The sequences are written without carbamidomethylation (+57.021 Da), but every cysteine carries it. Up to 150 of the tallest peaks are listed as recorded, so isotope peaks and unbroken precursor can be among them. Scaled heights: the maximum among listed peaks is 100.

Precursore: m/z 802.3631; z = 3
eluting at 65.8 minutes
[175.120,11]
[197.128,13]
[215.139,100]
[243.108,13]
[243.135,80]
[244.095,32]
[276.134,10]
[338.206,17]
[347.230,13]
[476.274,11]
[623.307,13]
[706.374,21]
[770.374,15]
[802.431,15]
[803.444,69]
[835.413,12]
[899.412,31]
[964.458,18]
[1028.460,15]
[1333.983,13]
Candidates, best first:
1. EILEFQNESTDAEEFM[Oxidation]ESLK (90%)
Precursor mass error: +1.9 ppm; Bond coverage: 7 of 19; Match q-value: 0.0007; Source protein: GTP pyrophosphokinase (relA, O54408); Protein positions: 367-386; Observed mass: 2404.067 Da
Fragment matches: 347.230: y3 +SLK | 476.274: y4 +E | 623.307: y5 +M[Oxidation] | 770.374: y6 +F | 899.412: y7 +E | 1028.460: y8 +E | 243.135: b2 +EI | 706.374: y6-CH4SO | 964.458: y8-CH4SO | 338.206: b3-H2O | 215.139: a2 | 243.108: int QN | 244.095: int NE | 276.134: int FQ

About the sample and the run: Species: Bacillus subtilis subsp. subtilis str. 168. The sample: strain: 168; material: affinity pull-down eluate; extract: SDS-PAGE gel band, in-gel trypsin digest. Proteolysis: trypsin. Ions fragmented via HCD.